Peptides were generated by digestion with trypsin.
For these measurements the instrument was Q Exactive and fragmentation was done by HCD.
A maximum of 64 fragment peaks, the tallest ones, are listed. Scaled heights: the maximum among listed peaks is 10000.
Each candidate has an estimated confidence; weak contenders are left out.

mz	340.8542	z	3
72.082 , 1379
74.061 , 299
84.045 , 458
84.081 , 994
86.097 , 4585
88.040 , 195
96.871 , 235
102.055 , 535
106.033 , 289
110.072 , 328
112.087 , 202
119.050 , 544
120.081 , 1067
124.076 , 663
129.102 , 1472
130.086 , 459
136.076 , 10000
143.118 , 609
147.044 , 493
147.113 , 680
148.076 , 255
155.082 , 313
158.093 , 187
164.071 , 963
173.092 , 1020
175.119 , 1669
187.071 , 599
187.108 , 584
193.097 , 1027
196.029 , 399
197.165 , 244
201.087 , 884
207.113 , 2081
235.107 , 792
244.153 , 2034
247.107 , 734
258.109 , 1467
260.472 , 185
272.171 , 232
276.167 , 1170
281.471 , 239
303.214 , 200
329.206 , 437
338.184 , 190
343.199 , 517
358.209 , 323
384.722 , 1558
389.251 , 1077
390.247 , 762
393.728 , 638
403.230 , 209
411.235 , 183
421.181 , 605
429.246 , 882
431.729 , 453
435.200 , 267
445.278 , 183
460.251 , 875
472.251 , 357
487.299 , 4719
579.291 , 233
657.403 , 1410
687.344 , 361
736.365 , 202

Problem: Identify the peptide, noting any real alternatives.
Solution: YAEGLPSKR [high]

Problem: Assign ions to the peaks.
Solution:
84.045  imm(E-H2O)
84.081  imm(K-NH3)
86.097  imm(L/I)
102.055  imm(E)
112.087  imm(R-NH3)
136.076  imm(Y)
158.093  y1-NH3
173.092  int. AE-CO
175.119  y1
187.071  int. EG
201.087  int. AE
207.113  a2
235.107  b2
244.153  y4^2+
258.109  int. AEG
303.214  y2
329.206  y6^2+
384.722  y7-H2O^2+
390.247  y3
393.728  y7^2+
429.246  y8^2+
487.299  y4
657.403  y6

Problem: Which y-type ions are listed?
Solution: y1, y2, y3, y4, y6, y7 and y8.

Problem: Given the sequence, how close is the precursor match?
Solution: Theoretical m/z = 340.8539, thus error = +0.8 ppm.

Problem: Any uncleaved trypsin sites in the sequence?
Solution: 1 in total, after K8.